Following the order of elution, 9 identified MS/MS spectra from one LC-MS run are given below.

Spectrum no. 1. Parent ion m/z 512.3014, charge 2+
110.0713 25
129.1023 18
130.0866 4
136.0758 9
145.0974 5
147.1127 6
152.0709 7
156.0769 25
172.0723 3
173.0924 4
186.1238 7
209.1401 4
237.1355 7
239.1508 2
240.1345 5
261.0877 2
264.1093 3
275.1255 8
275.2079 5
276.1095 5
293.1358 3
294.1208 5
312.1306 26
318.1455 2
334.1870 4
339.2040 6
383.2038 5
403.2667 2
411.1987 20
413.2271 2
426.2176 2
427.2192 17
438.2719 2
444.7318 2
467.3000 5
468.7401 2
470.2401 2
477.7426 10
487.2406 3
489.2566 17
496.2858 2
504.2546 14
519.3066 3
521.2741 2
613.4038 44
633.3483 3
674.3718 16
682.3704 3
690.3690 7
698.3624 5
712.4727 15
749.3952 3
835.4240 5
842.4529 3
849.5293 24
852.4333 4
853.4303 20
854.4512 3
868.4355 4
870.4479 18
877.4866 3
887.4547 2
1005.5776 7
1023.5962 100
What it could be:
1) SSHVPIQKK [confident, 99%]
Chemical formula: C45H78N14O13; Monoisotopic mass: 1022.5873 Da; Explained intensity: 53%; Protein: Cullin-4B (CUL4B, Q13620); Location: 110-118
Peak annotations: 147.1127 is y1+, 275.2079 is y2+, 403.2667 is y3+, 613.4038 is y5+, 712.4727 is y6+, 849.5293 is y7+, 312.1306 is b3+, 411.1987 is b4+, 749.3952 is b7+, 877.4866 is b8+, 129.1023 is y1-H2O+, 130.0866 is y1-NH3+, 294.1208 is b3-H2O+, 383.2038 is a4+, 1023.5962 is precursor+, 334.1870 is internal HVP, 339.2040 is internal PIQ, 438.2719 is internal VPIQ, 467.3000 is internal PIQK, 110.0713 is imm(H)

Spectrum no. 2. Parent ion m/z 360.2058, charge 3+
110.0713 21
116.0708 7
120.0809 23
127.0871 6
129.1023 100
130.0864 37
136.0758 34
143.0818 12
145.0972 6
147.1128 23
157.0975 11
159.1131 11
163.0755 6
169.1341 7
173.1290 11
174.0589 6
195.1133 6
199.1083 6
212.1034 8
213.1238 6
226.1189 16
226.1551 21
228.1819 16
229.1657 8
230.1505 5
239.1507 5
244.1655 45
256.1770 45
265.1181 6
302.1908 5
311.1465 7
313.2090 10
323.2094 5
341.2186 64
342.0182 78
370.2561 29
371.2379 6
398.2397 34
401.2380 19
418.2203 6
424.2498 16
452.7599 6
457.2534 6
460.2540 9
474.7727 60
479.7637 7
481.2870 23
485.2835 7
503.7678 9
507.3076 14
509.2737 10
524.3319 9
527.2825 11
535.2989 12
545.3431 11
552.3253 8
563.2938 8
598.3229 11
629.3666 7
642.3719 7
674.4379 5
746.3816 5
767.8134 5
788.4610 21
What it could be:
1) RVPQAEGPPK [confident, 99%]
Chemical formula: C47H79N15O14; Monoisotopic mass: 1077.5931 Da; Explained intensity: 48%; Protein: Protein scribble homolog (SCRIB, Q14160); Location: 1366-1375
Peak annotations: 147.1128 is y1+, 244.1655 is y2+, 341.2186 is y3+, 398.2397 is y4+, 527.2825 is y5+, 598.3229 is y6+, 256.1770 is b2+, 481.2870 is b4+, 552.3253 is b5+, 418.2203 is b8++, 129.1023 is y1-H2O+, 130.0864 is y1-NH3+, 226.1551 is y2-H2O+, 323.2094 is y3-H2O+, 509.2737 is y5-H2O+, 239.1507 is b2-NH3+, 120.0809 is b2-NH3++, 535.2989 is b5-NH3+, 228.1819 is a2+, 524.3319 is a5+

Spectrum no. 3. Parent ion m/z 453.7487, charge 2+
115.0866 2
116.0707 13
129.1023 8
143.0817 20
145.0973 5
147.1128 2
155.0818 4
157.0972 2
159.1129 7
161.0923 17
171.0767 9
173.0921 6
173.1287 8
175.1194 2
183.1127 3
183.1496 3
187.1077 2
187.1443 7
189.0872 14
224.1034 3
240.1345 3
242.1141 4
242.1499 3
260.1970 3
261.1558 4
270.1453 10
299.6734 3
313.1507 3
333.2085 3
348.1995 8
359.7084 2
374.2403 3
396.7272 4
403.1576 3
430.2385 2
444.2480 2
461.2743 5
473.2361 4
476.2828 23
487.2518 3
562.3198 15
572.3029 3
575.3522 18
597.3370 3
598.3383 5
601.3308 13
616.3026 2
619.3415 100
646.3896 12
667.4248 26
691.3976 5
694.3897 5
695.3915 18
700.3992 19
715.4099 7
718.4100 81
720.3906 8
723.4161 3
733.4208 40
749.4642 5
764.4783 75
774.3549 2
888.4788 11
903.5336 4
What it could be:
1) STVGTSNLK [confident, 99%]
Chemical formula: C37H67N11O15; Monoisotopic mass: 905.4818 Da; Explained intensity: 43%; Protein: T-box transcription factor TBX3 (TBX3, O15119); Location: 358-366
Peak annotations: 147.1128 is y1+, 260.1970 is y2+, 374.2403 is y3+, 461.2743 is y4+, 562.3198 is y5+, 619.3415 is y6+, 718.4100 is y7+, 359.7084 is y7++, 189.0872 is b2+, 129.1023 is y1-H2O+, 444.2480 is y4-NH3+, 601.3308 is y6-H2O+, 700.3992 is y7-H2O+, 171.0767 is b2-H2O+, 270.1453 is b3-H2O+, 161.0923 is a2+, 157.0972 is internal VG
Probable co-eluting peptide: ATSAVTVTR, charge 2, m/z 453.26; its peaks: 173.0921 is b2+, 175.1194 is y1+, 476.2828 is y4+, 575.3522 is y5+, 646.3896 is y6+, 733.4208 is y7+

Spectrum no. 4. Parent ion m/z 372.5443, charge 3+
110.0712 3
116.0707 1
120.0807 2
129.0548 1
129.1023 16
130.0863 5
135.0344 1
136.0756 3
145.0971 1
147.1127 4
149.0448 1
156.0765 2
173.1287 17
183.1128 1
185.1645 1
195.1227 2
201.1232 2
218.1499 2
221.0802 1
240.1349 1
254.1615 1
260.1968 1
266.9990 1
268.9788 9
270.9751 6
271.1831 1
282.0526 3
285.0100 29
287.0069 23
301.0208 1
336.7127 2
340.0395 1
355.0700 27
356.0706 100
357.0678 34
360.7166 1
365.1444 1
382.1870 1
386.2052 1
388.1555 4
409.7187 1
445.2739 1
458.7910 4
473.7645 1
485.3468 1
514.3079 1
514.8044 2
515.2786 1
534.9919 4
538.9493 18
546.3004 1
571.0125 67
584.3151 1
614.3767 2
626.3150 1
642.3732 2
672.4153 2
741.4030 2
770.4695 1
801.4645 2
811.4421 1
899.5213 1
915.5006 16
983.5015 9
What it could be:
1) SINEARINAK [probable, 90%]
Chemical formula: C46H82N16O16; Monoisotopic mass: 1114.6095 Da; Explained intensity: 15%; Protein: Programmed cell death protein 4 (PDCD4, Q53EL6); Location: 49-58
Peak annotations: 147.1127 is y1+, 218.1499 is y2+, 445.2739 is y4+, 672.4153 is y6+, 336.7127 is y6++, 801.4645 is y7+, 915.5006 is y8+, 201.1232 is b2+, 129.1023 is y1-H2O+, 130.0863 is y1-NH3+, 183.1128 is b2-H2O+, 173.1287 is a2+

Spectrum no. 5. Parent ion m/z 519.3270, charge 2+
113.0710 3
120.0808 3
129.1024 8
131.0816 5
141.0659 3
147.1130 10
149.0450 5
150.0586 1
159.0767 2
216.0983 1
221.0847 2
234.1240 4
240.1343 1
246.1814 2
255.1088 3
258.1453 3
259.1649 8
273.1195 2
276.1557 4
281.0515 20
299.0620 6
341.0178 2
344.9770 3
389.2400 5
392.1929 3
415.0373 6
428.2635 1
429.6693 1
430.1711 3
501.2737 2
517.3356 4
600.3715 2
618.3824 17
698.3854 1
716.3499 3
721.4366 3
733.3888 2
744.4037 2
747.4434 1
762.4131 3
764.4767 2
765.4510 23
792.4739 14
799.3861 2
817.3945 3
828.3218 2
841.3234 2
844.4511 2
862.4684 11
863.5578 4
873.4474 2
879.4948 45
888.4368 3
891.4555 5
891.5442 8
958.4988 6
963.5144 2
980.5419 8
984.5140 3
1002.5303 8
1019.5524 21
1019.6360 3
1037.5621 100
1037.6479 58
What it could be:
1) ATVRPPVAVK [probable, 90%]
Chemical formula: C47H84N14O12; Monoisotopic mass: 1036.6393 Da; Explained intensity: 21%; Protein: Collagen alpha-3(VI) chain (COL6A3, P12111); Location: 2928-2937
Peak annotations: 147.1130 is y1+, 246.1814 is y2+, 428.2635 is b4+, 721.4366 is b7+, 792.4739 is b8+, 891.5442 is b9+, 129.1024 is y1-H2O+, 764.4767 is a8+, 1037.6479 is precursor+
Probable co-eluting peptide: GTNFTKLEK, charge 2, m/z 519.29; its peaks: 159.0767 is b2+, 273.1195 is b3+, 276.1557 is y2+, 389.2400 is y3+, 517.3356 is y4+, 618.3824 is y5+, 762.4131 is b7+, 765.4510 is y6+, 879.4948 is y7+, 891.4555 is b8+, 980.5419 is y8+

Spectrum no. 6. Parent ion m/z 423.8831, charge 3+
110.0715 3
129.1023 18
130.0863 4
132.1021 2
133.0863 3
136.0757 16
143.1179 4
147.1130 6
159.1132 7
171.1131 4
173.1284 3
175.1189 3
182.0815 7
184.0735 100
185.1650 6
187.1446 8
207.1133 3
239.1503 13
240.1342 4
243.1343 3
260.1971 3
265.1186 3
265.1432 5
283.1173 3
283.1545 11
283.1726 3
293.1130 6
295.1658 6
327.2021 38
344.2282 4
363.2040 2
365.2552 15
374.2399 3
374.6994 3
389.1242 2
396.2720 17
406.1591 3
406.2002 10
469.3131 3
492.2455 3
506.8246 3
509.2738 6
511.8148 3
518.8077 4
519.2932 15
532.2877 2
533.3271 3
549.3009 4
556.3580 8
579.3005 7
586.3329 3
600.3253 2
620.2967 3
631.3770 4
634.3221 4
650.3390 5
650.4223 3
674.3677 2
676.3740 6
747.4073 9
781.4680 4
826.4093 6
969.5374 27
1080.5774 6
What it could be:
1) KAYEQAGMMLK [probable, 90%]
Chemical formula: C55H92N14O16S2; Monoisotopic mass: 1268.6257 Da; Explained intensity: 13%; Protein: Gamma-soluble NSF attachment protein (NAPG, Q99747); Location: 76-86
Peak annotations: 147.1130 is y1+, 260.1971 is y2+, 579.3005 is y5+, 650.3390 is y6+, 363.2040 is b3+, 492.2455 is b4+, 129.1023 is y1-H2O+, 130.0863 is y1-NH3+, 136.0757 is imm(Y)

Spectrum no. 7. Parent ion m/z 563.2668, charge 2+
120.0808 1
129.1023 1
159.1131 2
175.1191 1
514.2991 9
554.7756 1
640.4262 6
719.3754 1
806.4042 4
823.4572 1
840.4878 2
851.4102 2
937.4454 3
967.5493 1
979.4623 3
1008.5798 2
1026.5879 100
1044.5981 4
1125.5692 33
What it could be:
1) STMSAEWVSK [probable, 90%]
Chemical formula: C48H76N12O17S; Monoisotopic mass: 1124.5172 Da; Explained intensity: 5%; Protein: ATP-dependent DNA/RNA helicase DHX36 (DHX36, Q9H2U1); Location: 584-593
Peak annotations: 719.3754 is y6+, 806.4042 is y7+, 937.4454 is y8+, 129.1023 is y1-H2O+

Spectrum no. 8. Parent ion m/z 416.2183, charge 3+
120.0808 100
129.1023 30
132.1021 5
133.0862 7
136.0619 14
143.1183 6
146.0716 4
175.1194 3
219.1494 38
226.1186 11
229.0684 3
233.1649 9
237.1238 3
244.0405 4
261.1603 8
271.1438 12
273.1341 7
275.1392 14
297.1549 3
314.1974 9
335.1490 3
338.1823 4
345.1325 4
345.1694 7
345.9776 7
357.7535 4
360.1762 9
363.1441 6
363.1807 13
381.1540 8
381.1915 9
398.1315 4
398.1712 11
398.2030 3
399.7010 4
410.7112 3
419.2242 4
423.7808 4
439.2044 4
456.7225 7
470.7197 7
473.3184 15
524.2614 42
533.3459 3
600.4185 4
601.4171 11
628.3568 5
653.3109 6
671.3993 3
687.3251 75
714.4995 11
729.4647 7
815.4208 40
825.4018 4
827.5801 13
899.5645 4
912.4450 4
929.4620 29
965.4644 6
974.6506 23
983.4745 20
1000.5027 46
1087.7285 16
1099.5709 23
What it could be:
1) FVANKYWRY [confident, 99%]
Chemical formula: C62H83N15O13; Monoisotopic mass: 1245.6295 Da; Explained intensity: 52%; Protein: Interstitial collagenase (MMP1, P03956); Location: 392-400
Peak annotations: 338.1823 is y2+, 524.2614 is y3+, 687.3251 is y4+, 815.4208 is y5+, 929.4620 is y6+, 1000.5027 is y7+, 1099.5709 is y8+, 399.7010 is y5-NH3++, 912.4450 is y6-NH3+, 456.7225 is y6-NH3++, 983.4745 is y7-NH3+, 219.1494 is a2+, 120.0808 is imm(F)
Probable co-eluting peptide: GTIFIIKGLRK, charge 3, m/z 415.94; its peaks: 473.3184 is y4+, 601.4171 is y5+, 714.4995 is y6+, 827.5801 is y7+, 974.6506 is y8+, 1087.7285 is y9+

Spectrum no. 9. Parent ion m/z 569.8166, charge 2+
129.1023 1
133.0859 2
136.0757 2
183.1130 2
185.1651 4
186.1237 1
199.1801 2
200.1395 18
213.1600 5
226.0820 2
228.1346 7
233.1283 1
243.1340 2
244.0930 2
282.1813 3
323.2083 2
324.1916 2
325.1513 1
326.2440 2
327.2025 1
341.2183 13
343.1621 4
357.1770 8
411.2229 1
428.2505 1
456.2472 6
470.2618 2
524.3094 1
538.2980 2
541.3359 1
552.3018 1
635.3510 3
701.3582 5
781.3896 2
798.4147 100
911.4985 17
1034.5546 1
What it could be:
1) NLLPYSLRY [confident, 99%]
Chemical formula: C54H83N13O14; Monoisotopic mass: 1137.6182 Da; Explained intensity: 74%; Protein: Intermembrane lipid transfer protein VPS13C (VPS13C, Q709C8); Location: 2674-2682
Peak annotations: 538.2980 is y4+, 701.3582 is y5+, 798.4147 is y6+, 911.4985 is y7+, 228.1346 is b2+, 341.2183 is b3+, 781.3896 is y6-NH3+, 323.2083 is b3-H2O+, 324.1916 is b3-NH3+, 200.1395 is a2+, 136.0757 is imm(Y)

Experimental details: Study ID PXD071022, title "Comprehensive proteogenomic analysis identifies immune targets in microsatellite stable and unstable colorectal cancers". The analysed material came from Homo sapiens. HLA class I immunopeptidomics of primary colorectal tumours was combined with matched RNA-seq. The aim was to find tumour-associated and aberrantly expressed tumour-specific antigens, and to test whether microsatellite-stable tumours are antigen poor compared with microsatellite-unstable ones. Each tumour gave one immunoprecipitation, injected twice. Experimental condition: material: primary tumor tissue (colon); clinical group: colorectal adenocarcinoma; extract: HLA class I peptides (W6/32 immunoprecipitation). The experiment did not involve protease digestion of the sample. The peptides were measured on Orbitrap Ascend.